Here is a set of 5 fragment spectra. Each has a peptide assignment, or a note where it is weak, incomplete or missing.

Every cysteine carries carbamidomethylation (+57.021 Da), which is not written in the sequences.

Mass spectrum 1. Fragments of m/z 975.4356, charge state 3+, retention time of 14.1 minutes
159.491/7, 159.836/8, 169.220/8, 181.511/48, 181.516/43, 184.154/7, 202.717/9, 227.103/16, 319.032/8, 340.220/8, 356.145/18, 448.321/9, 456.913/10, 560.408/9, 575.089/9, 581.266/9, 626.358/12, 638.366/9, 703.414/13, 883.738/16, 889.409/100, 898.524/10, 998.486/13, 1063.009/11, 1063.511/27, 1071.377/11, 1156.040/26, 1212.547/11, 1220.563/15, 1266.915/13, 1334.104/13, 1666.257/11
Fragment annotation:
703.414  y7
626.358  y12++
998.486  y20++
1063.009  y21++
1156.040  y23++
1220.563  y24++
889.409  y26+++
356.145  b3
What it could be:
* EEPEEGEEGEEGEGGEPKEPPPPPPAPK - 90%
Calculated monoisotopic mass: 2923.2883 Da
Precursor mass error: -1.1 ppm
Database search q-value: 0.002
Protein: Flagellar radial spoke protein 1 (RSP1, Q27YU0)
Residues whose order the peaks leave open: G6-E7, G9-E16, P17-P21, P22-K28

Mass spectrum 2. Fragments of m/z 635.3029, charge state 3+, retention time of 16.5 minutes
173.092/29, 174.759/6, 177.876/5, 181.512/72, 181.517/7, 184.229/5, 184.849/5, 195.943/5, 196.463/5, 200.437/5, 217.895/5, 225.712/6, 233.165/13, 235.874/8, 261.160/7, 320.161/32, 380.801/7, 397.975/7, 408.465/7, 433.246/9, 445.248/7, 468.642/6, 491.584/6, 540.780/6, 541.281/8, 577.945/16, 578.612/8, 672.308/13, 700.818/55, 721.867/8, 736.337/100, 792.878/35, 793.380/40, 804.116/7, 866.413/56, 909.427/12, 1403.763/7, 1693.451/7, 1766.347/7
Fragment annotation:
909.427  y9
672.308  y13++
700.818  y14++
736.337  y15++
792.878  y16++
866.413  y17++
577.945  y17+++
173.092  b2
320.161  b3
433.246  b4
233.165  internal FI-CO
261.160  internal FI
793.380  y16++ isotope
What it could be:
* TAFIAGYGDVGKGCASAMK - 90%
Calculated monoisotopic mass: 1902.8968 Da
Precursor mass error: -5.2 ppm
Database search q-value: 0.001
Protein: Adenosylhomocysteinase (CHLRE_03g204250v5, A8IXE0)
Residues whose order the peaks leave open: T1-A2, Y7-V10, G11-K19

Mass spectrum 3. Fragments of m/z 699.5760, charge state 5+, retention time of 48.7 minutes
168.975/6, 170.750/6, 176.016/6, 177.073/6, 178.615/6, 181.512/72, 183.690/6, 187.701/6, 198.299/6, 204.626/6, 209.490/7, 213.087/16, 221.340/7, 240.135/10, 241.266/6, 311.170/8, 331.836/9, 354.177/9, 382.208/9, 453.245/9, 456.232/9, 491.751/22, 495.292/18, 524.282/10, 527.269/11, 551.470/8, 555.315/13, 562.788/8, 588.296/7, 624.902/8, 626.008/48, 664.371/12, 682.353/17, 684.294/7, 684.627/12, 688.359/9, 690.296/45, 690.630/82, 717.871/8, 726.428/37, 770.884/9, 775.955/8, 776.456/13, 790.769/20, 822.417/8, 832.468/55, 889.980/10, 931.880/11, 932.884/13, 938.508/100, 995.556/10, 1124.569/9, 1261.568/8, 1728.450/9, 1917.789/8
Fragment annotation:
726.428  y13++
832.468  y15++
555.315  y15+++
889.980  y16++
938.508  y17++
626.008  y17+++
790.769  y23+++
354.177  b5
1124.569  b15
822.417  b11-H2O
240.135  internal PAA
311.170  internal PAAA
382.208  internal PAAAA
495.292  internal PAAAAL
What it could be:
* GGPAAATATAAAAAAPAAAALPDPDPATWRPAALTVLR - 60%
* anything else - 40%

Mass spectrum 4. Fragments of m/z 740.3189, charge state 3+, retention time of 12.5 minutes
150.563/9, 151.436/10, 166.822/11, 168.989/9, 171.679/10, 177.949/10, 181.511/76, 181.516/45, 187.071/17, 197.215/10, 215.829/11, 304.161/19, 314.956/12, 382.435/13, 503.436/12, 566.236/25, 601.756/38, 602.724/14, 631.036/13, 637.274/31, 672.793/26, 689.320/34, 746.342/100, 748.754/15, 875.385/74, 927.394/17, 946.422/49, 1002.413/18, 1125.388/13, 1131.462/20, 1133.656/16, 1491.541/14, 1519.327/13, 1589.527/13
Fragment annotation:
304.161  y2
689.320  y6
746.342  y7
875.385  y8
946.422  y9
1131.462  b16
927.394  b14-H2O
187.071  internal GE
What it could be:
* TGGGGGGGGASTGAGEAAAEGGQAEER - 90%
Calculated monoisotopic mass: 2217.9483 Da
Precursor mass error: -6.0 ppm
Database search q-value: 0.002
Protein: Uncharacterized protein (CHLRE_15g636600v5, A0A2K3CWI5)
Residues whose order the peaks leave open: T1-E16, G22-E25, E26-R27

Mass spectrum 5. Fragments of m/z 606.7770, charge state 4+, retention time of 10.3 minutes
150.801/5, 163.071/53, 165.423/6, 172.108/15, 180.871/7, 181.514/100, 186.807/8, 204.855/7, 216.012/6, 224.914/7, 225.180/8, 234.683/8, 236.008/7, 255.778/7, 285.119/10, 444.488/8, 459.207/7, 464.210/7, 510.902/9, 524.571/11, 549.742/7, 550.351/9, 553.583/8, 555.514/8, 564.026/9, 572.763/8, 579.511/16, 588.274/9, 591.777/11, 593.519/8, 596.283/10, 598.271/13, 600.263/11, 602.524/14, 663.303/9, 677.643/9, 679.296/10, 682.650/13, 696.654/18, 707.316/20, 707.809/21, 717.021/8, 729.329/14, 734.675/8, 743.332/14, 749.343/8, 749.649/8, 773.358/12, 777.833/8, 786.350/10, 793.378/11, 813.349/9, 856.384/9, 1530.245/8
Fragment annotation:
464.210  y4
549.742  y12++
743.332  y16++
856.384  y18++
793.378  b20++
707.316  y7-H2O
749.343  b19-NH3++
813.349  b21-NH3++
602.524  p-NH3++++
What it could be:
* GGGGGGGGAGKEPTTGQTSAGGFGGSDSR - 55%
* anything else - 45%

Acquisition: The sample analysed here came from Chlamydomonas reinhardtii. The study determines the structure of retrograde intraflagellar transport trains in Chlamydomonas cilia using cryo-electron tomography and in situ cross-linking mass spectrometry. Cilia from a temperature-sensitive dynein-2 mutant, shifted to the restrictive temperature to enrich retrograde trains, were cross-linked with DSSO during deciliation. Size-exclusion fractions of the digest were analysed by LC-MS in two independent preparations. enzyme=trypsin. The peptides were measured on Orbitrap Eclipse.